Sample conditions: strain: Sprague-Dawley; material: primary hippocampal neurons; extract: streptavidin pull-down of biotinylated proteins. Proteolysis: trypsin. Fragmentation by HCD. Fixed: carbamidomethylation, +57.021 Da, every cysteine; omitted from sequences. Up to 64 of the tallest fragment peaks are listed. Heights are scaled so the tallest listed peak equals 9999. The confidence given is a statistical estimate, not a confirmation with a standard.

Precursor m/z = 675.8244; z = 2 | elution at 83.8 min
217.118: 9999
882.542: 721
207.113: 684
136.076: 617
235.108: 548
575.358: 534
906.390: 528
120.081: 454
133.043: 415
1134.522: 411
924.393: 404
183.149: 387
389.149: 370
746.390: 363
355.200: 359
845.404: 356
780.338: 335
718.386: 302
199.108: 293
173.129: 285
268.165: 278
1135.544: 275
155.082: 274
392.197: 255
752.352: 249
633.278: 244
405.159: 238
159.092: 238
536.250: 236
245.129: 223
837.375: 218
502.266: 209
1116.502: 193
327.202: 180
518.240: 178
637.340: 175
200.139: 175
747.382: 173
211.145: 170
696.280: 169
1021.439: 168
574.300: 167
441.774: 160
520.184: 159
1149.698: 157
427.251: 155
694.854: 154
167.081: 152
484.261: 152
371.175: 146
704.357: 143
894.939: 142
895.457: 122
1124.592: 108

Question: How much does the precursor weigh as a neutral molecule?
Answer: With 1.00728 as the proton mass, (m/z − 1.00728) × 2 = 1349.634 Da.

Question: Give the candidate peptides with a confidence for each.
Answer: {"LDCPFFGSPIPT": "99%"}

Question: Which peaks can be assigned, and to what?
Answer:
120.081 → imm(F)
133.043 → imm(C(cam))
183.149 → int PI-28
199.108 → y2-18
211.145 → int PI
217.118 → y2
245.129 → int PF
355.200 → int GSPI
389.149 → b3
392.197 → int PFF
405.159 → int CPF
427.251 → y4
520.184 → int DCPF
536.250 → int PFFGS
633.278 → b5
718.386 → y7
780.338 → b6
837.375 → b7
906.390 → b8-18
924.393 → b8
1021.439 → b9
1116.502 → b10-18
1134.522 → b10